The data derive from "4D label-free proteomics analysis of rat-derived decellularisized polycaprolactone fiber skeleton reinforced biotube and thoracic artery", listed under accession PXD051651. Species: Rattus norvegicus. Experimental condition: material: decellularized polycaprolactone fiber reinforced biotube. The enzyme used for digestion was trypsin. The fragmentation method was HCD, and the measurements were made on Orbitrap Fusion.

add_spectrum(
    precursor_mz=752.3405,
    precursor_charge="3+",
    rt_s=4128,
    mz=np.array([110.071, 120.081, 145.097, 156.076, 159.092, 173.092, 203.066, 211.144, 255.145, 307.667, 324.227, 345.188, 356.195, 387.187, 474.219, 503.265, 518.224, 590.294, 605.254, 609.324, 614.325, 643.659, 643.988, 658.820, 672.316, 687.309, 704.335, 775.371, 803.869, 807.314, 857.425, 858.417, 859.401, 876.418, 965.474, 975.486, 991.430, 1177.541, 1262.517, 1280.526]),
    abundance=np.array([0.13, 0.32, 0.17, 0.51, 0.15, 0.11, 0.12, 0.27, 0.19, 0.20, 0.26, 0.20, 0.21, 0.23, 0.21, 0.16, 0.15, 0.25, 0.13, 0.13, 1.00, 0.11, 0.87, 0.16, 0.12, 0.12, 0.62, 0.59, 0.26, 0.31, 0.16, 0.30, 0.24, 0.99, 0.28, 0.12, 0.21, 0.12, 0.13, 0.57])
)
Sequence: TGLDSPTGFDSSDVTANSFTVH (almost certain)
Modified residues: none
Formula: C96H143N25O38
Calculated monoisotopic mass: 2254.0026 Da
Explained intensity: 62%
Bond coverage: 14 of 21
Protein's organism: Rattus norvegicus
Specificity: one end was not made by the enzyme
Order not fixed by the main ion series: T1-D4, P6-T7, G8-F9, S12-D13, V14-T15
What each peak is: y1 at 156.08; y2 at 255.15; y3 at 356.20; y4 at 503.27; y5 at 590.29; y6 at 704.34; y7 at 775.37; y9 at 975.49; y11 at 1177.54; b4 at 387.19; b5 at 474.22; b7 at 672.32; b9 at 876.42; b10 at 991.43; b13 at 1280.53; y6-17 at 687.31; y8-18 at 858.42; y8-17 at 859.40; b13-18 at 1262.52; internal TA-28 at 145.10; internal TA at 173.09; internal DS at 203.07; internal PTGFD at 518.22; internal PTGFDS at 605.25; immonium H at 110.07; immonium F at 120.08